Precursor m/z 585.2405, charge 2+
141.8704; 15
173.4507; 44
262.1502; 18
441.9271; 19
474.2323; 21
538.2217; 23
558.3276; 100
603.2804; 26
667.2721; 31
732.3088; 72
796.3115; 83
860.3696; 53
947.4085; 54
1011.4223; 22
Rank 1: GTSQEEM(ox)ESR
Confidence: confident, 99%
Other candidates: none found
Modifications: oxidation on M7 | Share of listed intensity explained: 65% | Bond coverage: 5 of 9 | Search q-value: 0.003 | Termini: one end was not made by the enzyme
Peak identities: 262.1502: y2 | 474.2323: y4-64 | 538.2217: y4 | 667.2721: y5 | 732.3088: y6-64 | 796.3115: y6 | 860.3696: y7-64 | 947.4085: y8-64 | 1011.4223: y8

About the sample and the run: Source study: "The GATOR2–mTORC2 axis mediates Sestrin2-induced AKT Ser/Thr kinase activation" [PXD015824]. Sample origin: Homo sapiens. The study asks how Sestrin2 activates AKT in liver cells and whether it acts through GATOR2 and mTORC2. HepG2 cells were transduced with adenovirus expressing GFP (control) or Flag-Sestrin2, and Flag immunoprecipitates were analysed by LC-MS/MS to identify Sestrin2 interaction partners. Sample details: strain: HepG2; material: cell lysate; extract: anti-Flag pull-down; time: 24 h after adenovirus. Cleavage enzyme: trypsin. Note that the data were acquired on Orbitrap Fusion with HCD fragmentation.